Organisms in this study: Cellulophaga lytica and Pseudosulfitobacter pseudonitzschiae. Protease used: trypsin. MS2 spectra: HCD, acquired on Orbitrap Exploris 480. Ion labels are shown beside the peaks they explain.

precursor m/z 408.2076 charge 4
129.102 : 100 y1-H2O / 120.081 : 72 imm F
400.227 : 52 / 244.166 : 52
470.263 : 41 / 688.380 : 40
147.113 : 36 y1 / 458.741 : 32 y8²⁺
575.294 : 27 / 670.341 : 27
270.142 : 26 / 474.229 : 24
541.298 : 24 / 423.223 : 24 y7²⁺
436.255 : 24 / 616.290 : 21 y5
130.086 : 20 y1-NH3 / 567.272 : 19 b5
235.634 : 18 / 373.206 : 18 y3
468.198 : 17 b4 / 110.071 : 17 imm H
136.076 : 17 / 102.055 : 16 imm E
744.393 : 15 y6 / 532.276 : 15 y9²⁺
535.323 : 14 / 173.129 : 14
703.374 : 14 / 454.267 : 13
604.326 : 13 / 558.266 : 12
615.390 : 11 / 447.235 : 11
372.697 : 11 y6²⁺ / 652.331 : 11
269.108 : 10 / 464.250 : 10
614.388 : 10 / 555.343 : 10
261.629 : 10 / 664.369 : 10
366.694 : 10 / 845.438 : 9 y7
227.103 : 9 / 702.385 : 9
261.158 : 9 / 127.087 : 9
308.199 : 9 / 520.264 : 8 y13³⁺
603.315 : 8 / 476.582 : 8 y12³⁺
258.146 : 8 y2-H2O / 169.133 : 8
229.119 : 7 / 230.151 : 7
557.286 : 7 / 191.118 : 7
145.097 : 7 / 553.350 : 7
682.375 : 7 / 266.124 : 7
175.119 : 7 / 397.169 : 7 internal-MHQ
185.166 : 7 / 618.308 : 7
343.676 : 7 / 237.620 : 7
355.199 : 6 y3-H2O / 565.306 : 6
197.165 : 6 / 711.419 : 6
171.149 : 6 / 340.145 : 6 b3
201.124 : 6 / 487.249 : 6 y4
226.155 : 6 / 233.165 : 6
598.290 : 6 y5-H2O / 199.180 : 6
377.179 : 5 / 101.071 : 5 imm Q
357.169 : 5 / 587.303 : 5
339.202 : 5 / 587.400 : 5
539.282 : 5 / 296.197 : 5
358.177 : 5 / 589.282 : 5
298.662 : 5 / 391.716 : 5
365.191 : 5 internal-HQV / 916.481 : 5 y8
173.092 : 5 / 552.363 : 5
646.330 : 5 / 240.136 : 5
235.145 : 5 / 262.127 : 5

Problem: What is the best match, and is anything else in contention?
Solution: AMHQVFATKENPEK
Confidence in the match: secure
Not ruled out: nothing close
Looks chimeric with: EKPVVEAPEPK (3+), giving y2 244.166, b4 454.267, y4 470.263, y5 541.298, y6 670.341, b6 682.375